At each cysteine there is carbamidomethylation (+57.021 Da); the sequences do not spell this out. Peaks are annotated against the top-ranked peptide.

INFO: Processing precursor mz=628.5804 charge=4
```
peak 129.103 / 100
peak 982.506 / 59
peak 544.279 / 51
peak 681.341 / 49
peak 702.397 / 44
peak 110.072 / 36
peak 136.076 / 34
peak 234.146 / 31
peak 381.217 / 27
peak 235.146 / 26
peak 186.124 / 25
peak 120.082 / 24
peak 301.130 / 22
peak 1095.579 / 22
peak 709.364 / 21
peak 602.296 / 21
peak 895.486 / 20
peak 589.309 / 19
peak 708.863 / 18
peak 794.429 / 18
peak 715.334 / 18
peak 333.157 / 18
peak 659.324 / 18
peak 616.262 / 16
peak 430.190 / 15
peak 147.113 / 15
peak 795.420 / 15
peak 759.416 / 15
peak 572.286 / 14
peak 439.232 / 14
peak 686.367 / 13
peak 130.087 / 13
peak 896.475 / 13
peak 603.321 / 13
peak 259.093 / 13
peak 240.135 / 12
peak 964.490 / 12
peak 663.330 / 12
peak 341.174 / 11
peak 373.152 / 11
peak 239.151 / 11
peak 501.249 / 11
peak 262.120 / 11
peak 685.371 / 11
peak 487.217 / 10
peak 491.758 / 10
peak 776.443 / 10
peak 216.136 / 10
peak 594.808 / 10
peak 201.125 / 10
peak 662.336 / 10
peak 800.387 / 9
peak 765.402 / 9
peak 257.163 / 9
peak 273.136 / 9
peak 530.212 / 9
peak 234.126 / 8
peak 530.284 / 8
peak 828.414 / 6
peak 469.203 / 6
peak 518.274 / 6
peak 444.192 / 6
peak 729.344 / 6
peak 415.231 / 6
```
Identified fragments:
y1: 147.11
y2: 234.15
y3: 381.22
y4: 544.28
y5: 681.34
y5(2+): 341.17
y6: 794.43
y7: 895.49
y8: 982.51
y8(2+): 491.76
y9: 1095.58
b2: 257.16
b4: 518.27
b5: 589.31
b6: 702.40
b7: 759.42
b10(2+): 530.28
b11(2+): 594.81
b12(2+): 659.32
b13(2+): 708.86
b14(2+): 765.40
y1-H2O: 129.10
y1-NH3: 130.09
y2-H2O: 216.14
y5-H2O: 663.33
y7-H2O(2+): 439.23
y8-H2O: 964.49
b2-H2O: 239.15
b2-NH3: 240.14
b4-NH3: 501.25
b5-NH3: 572.29
b6-NH3: 685.37
internal-GK: 186.12
internal-IS: 201.13
internal-NF-CO: 234.13
internal-EE: 259.09
internal-NF: 262.12
internal-HY-CO: 273.14
internal-HY: 301.13
internal-NFA: 333.16
imm H: 110.07
imm F: 120.08
imm Y: 136.08
b13(2+) 13C: 709.36
Top candidate: KQNFALGKGDEEVISTLHYFSK
ID confidence: 0.99
Modifications: none
Calculated monoisotopic mass: 2510.2805 Da
Precursor mass error: +4.8 ppm
Explained intensity: 79%
Bond coverage: 17 of 21
Source protein: DCC-interacting protein 13-beta (APPL2, Q8NEU8)
Position in protein: 70-91
Protein's organism: Homo sapiens
Measured neutral mass: 2510.292 Da
Stretches of unproven order: K1-Q2, N3-F4, K8-D10

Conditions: Sample from Homo sapiens. Tandem mass spectra were obtained by HCD.